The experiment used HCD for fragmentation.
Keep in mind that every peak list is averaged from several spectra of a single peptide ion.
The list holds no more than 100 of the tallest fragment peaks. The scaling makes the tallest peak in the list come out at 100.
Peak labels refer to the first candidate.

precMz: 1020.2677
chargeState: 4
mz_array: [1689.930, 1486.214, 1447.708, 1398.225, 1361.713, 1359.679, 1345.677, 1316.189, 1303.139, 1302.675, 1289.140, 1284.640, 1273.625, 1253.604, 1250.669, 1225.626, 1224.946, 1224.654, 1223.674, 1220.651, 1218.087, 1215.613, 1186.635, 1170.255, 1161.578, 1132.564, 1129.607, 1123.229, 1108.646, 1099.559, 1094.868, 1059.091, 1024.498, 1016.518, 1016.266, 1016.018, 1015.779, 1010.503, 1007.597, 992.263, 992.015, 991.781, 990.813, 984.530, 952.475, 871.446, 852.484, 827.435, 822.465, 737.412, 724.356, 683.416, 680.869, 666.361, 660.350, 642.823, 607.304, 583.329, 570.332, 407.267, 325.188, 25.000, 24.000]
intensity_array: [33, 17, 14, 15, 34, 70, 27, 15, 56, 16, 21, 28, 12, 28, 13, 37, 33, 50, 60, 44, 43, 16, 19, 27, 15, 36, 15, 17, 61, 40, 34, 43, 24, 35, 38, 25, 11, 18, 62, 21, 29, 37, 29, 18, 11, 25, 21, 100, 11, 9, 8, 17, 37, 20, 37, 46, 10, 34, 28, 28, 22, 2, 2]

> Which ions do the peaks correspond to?
- 325.188: internal PNI
- 407.267: y3
- 570.332: y4
- 607.304: b10 2+
- 642.823: b11 2+
- 660.350: b5
- 680.869: y11 2+
- 683.416: y5
- 724.356: b12 2+
- 737.412: y12 2+
- 822.465: y14 2+
- 871.446: b7
- 952.475: b25 3+
- 984.530: b8
- 990.813: b26 3+
- 1007.597: y8
- 1015.779: parent-H2O 4+
- 1016.018: parent-NH3 4+
- 1016.266: parent-NH3 4+ M+1
- 1016.518: parent-NH3 4+ M+2
- 1024.498: b27 3+
- 1094.868: b29 3+
- 1099.559: b9
- 1108.646: y9
- 1129.607: y20 2+
- 1132.564: b30 3+
- 1170.255: b31 3+
- 1218.087: b21 2+
- 1223.674: y10
- 1250.669: y22 2+
- 1253.604: b22 2+
- 1273.625: b33 3+
- 1284.640: b11
- 1303.139: b23 2+
- 1316.189: y23 2+
- 1359.679: b24 2+
- 1447.708: b12

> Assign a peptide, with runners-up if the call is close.
- DLRQFPNIDNAYMELGTNRADAVLHDTPNILYFIK (prob. 99%)

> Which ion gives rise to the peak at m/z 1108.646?
The signal at m/z 1108.646 corresponds to y9, namely the last 9 residues (TPNILYFIK), charge 1+.

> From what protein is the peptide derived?
Glutamine-binding periplasmic protein (glnH, P0AEQ3), residues 154 to 188.